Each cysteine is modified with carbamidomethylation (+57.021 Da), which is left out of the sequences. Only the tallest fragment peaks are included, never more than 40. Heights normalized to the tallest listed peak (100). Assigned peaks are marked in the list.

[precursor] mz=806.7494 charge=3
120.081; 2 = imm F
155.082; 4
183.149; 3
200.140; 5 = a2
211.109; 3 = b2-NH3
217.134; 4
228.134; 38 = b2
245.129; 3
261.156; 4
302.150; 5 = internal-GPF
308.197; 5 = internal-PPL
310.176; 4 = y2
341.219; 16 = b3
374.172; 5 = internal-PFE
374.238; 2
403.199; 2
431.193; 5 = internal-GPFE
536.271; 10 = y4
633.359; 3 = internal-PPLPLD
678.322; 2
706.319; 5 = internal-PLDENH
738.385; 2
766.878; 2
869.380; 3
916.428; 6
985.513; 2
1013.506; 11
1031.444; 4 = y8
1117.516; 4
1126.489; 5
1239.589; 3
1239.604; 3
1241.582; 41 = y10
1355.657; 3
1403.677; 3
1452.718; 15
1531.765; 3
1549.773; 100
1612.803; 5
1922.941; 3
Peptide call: INIVGPFEPPLPLDENHPEYK
Confidence: fairly high
PTMs: none | Formula: C113H168N26O33 | Precursor error: -0.1 ppm | Bonds covered: 6 of 20 | Protein match: 39S ribosomal protein L37, mitochondrial (LOC113504867, A0A7E5WS78) | Protein's organism: Trichoplusia ni | Neutral mass: 2417.226 Da | Residues the ladder does not order: I1-N2, V4-L11, P12-L13, D14-H17, P18-E19, Y20-K21

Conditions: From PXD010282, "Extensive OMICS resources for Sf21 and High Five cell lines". The study covers Spodoptera frugiperda and Trichoplusia ni. Experimental condition: strain: High Five; material: cells; extract: tryptic peptides, high pH reversed-phase prefractionated; method: MaxQuant Andromeda peak list, HCD FTMS. Digestion protease: trypsin. Processing: isotope clusters collapsed and converted to charge 1; other peaks left as measured.